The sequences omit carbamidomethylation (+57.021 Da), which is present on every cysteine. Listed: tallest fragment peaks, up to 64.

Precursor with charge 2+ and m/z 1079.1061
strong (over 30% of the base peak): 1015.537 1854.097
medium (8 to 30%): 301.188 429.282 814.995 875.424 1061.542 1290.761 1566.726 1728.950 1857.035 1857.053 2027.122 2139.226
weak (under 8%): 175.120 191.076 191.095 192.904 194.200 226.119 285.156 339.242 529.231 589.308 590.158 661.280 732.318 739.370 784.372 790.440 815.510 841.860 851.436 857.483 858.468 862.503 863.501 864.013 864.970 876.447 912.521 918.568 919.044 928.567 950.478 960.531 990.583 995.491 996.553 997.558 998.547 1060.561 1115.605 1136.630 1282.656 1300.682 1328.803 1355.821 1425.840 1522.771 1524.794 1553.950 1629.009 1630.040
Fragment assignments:
| m/z | ion |
|---|---|
| 301.188 | y3 |
| 429.282 | y4 |
| 1290.761 | y12 |
| 1629.009 | y15 |
| 814.995 | y15^2+ |
| 1854.097 | y17 |
| 529.231 | b5 |
| 739.370 | b7 |
| 1061.542 | b10 |
| 1728.950 | b16 |
| 864.970 | b16^2+ |
| 1857.035 | b17 |
| 919.044 | y17-NH3^2+ |
| 997.558 | b19-NH3^2+ |
| 226.119 | internal-PQ |
| 339.242 | internal-PIK |
Match: STDPQPIKPPRPVVTDKPGK
Estimated confidence: 0.90
Mods: none
Elemental formula: C96H161N27O29
Precursor mass error: +1.1 ppm
Matched intensity: 50%
Backbone bonds with an ion: 7 of 19
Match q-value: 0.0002
Organism: Streptomyces rimosus
Stretches of unproven order: S1-D3, P4-Q5, P6-I7, R11-D16, P18-K20

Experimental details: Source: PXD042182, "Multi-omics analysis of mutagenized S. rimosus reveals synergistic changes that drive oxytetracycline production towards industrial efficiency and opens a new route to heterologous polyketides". The sample derives from Streptomyces rimosus subsp. rimosus. The sample: material: cells. The enzyme used for digestion was trypsin. Note that the instrument was Q Exactive HF. Fragment m/z values are singly charged equivalents where a charge could be assigned, and as recorded otherwise.